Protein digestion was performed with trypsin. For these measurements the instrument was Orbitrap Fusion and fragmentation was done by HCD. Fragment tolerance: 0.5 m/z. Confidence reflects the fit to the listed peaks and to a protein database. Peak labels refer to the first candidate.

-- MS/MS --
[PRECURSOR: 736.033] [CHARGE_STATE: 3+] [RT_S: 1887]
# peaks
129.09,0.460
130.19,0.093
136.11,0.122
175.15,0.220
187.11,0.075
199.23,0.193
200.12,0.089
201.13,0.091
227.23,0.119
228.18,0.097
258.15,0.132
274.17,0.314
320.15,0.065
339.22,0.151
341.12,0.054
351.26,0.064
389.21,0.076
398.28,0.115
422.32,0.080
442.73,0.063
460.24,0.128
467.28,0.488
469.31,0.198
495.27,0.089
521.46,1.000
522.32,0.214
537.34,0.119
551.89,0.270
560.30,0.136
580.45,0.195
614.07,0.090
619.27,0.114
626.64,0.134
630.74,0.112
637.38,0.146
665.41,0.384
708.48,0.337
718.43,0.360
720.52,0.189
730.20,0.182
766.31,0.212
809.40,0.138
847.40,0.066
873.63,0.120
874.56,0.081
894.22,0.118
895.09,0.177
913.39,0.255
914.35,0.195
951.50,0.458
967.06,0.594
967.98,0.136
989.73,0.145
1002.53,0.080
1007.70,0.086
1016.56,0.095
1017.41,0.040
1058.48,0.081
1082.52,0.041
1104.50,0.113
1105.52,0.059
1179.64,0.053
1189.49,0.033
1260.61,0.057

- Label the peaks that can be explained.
  175.15: y1, 274.17: y2, 460.24: y4, 718.43: y6, 847.40: y7, 551.89: y9++, 495.27: b11++, 1104.50: b12, 1260.61: b13, 967.06: b19++, 1016.56: b20++, 339.22: b4-NH3, 467.28: b6-NH3, 1007.70: b20-H2O++, 630.74: b13++ or y18-H2O+++, 809.40: b16++ or y14-H2O++, 989.73: b11 or y19++, 730.20: parent-H2O+++, 1105.52: b12 isotope

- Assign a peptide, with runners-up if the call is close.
  ARAGGASSFLADRVEEEGEVR
Estimated confidence: confident

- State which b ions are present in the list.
  b11, b12, b13, b19 and b20.

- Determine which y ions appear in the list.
  y1, y2, y4, y6, y7 and y9.

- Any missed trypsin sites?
  2 missed, following R2 and R13.